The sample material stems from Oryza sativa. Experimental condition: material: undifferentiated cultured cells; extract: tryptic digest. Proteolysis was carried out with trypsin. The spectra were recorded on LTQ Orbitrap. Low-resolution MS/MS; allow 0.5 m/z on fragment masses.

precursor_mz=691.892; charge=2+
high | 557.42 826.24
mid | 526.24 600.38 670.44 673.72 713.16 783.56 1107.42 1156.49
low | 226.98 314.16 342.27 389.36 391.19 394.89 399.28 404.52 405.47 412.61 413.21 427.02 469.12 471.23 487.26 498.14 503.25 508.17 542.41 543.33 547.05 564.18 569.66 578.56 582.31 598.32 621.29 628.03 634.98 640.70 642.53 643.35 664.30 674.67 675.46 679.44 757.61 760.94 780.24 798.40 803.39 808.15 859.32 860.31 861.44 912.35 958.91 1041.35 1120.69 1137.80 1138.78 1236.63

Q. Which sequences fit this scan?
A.
1. LLDEEILPALEK 0.99

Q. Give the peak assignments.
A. y5 at 557.42, b7 at 826.24, y6 at 670.44, y7 at 783.56, y10 at 1156.49, b6 at 713.16, b5 at 600.38, b10 at 1107.42, y8 at 912.35, a7 at 798.40, y9 at 1041.35, b3 at 342.27, b5-18 at 582.31, b4 at 471.23, b2 at 226.98, b11 at 1236.63, a3 at 314.16

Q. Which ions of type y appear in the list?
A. y5, y6, y7, y8, y9 and y10.

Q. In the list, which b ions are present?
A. b2, b3, b4, b5, b6, b7, b10 and b11.

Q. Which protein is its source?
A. Structural maintenance of chromosomes protein (Os01g0904400, Q0JGU1), residues 198 to 209 (shared; other genes: 1).